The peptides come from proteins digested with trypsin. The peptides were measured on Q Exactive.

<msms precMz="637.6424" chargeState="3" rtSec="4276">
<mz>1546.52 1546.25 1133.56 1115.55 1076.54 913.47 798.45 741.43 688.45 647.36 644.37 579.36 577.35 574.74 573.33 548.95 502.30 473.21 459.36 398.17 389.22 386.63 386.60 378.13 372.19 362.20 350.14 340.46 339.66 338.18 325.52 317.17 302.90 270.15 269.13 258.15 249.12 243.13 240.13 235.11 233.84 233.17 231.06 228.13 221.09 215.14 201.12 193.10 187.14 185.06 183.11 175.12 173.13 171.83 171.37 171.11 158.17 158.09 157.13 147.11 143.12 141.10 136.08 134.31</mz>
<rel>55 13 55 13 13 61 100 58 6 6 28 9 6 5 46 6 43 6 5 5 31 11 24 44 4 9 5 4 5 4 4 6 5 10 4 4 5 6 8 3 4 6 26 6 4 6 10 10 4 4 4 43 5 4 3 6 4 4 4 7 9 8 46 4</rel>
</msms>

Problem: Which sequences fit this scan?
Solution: DDFISSIGYDGPAAIVDR (0.99)

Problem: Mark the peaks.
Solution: 136.08 imm(Y); 143.12 internal IG-28; 158.09 y1-17; 171.11 internal IG; 173.13 internal IS-28; 175.12 y1; 183.11 internal IS-18; 193.10 internal GY-28; 201.12 internal IS; 221.09 internal GY; 231.06 b2; 240.13 internal PAA; 258.15 internal SIG; 350.14 a3; 372.19 y3-17; 378.13 b3; 389.22 y3; 502.30 y4; 573.33 y5; 644.37 y6; 741.43 y7; 798.45 y8; 913.47 y9; 1076.54 y10; 1115.55 y11-18; 1133.56 y11